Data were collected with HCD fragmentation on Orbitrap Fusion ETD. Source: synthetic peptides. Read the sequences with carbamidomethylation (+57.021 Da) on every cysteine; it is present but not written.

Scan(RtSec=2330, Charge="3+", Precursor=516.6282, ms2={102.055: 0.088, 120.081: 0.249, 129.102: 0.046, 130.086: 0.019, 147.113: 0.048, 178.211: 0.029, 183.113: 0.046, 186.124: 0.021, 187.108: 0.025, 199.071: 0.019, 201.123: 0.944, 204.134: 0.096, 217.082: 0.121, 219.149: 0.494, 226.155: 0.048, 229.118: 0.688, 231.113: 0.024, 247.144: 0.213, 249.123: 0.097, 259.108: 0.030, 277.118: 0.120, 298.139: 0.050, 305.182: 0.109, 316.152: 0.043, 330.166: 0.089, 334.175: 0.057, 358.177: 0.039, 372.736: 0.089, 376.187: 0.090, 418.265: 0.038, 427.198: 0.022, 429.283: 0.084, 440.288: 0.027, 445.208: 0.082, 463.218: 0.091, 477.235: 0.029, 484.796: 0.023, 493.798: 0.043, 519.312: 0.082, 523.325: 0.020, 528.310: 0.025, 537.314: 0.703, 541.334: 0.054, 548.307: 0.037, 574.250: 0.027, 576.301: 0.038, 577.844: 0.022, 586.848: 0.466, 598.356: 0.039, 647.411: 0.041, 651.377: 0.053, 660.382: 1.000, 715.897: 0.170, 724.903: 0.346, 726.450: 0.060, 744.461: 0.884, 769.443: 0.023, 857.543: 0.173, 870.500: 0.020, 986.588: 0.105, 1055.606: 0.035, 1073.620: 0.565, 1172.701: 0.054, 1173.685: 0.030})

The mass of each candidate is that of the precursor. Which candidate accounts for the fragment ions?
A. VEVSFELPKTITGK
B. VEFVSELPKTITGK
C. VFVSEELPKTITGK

B, namely VEFVSELPKTITGK. Match counts for b and y ions: 15 for A, 18 for B and 15 for C.

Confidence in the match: 99%
Fragment annotation: imm(E) (102.055), imm(F) (120.081), y1-H2O (129.102), y1-NH3 (130.086), y1 (147.113), y2-H2O (186.124), y2-NH3 (187.108), internal-SE-H2O (199.071), a2 (201.123), y2 (204.134), internal-SE (217.082), internal-FV-CO (219.149), internal-PK (226.155), b2 (229.118), internal-FV (247.144), internal-EF-CO (249.123), internal-EF-H2O (259.108), internal-EF (277.118), internal-VSE-H2O (298.139), y3 (305.182), internal-VSE (316.152), internal-SEL (330.166), internal-FVS (334.175), b3-H2O (358.177), y7²⁺ (372.736), b3 (376.187), y4 (418.265), internal-LPKT (440.288), internal-EFVS (463.218), y9-H2O²⁺ (484.796), y9²⁺ (493.798), y5 (519.312), y10-H2O²⁺ (528.310), y10²⁺ (537.314), internal-PKTIT (541.334), y11-H2O²⁺ (577.844), y11²⁺ (586.848), internal-PKTITG (598.356), y6 (647.411), y12-H2O²⁺ (651.377), y12²⁺ (660.382), y13-H2O²⁺ (715.897), y13²⁺ (724.903), y7-H2O (726.450), y7 (744.461), y8 (857.543), y9 (986.588), y10-H2O (1055.606), y10 (1073.620)